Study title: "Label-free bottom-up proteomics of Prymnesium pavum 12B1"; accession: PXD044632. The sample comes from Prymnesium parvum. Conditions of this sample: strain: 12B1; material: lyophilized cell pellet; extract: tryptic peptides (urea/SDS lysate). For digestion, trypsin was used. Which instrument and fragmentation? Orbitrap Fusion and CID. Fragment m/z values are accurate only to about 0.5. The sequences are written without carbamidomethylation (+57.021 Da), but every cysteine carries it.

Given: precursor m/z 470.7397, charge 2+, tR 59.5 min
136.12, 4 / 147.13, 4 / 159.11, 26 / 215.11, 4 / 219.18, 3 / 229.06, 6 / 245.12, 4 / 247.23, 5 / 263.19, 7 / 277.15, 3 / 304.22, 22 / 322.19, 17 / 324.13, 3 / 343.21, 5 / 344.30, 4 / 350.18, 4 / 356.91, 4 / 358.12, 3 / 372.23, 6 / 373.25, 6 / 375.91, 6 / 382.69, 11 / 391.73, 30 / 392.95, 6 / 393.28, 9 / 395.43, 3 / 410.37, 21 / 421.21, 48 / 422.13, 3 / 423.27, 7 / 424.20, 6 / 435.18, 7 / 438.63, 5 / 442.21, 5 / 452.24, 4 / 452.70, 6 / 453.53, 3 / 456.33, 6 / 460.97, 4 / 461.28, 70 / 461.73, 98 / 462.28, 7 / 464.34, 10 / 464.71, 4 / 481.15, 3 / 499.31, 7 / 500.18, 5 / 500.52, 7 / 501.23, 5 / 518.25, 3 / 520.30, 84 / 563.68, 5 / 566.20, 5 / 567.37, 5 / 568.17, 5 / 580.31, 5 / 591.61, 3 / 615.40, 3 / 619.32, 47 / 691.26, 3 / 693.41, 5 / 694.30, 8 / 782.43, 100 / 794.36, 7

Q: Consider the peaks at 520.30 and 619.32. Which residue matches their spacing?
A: The distance between the peaks is 99.02, which fits the residue mass of valine (V), 99.07.

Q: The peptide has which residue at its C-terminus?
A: Residue: lysine (K).

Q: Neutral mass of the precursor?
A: 939.465 Da. Working: subtract the proton mass 1.00728 from the m/z, then multiply by 2.

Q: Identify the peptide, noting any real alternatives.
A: ASYVPFEK [99%]

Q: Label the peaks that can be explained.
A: 136.12 -> imm Y, 147.13 -> y1, 159.11 -> b2, 304.22 -> b3-18, 322.19 -> b3, 382.69 -> y6-18^2, 391.73 -> y6^2, 393.28 -> a4, 421.21 -> b4, 422.13 -> b4 iso1, 423.27 -> y3, 461.73 -> precursor-18^2, 518.25 -> b5, 520.30 -> y4, 619.32 -> y5, 782.43 -> y6, 794.36 -> b7

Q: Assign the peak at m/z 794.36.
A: m/z 794.36 is labelled b7, which refers to the first 7 residues (ASYVPFE), charge 1+.

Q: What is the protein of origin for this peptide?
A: Dihydroxyacetone kinase (AB1Y20_020571, A0AB34JXA3), residues 539 to 546.

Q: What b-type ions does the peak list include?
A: b2, b3, b4, b5 and b7.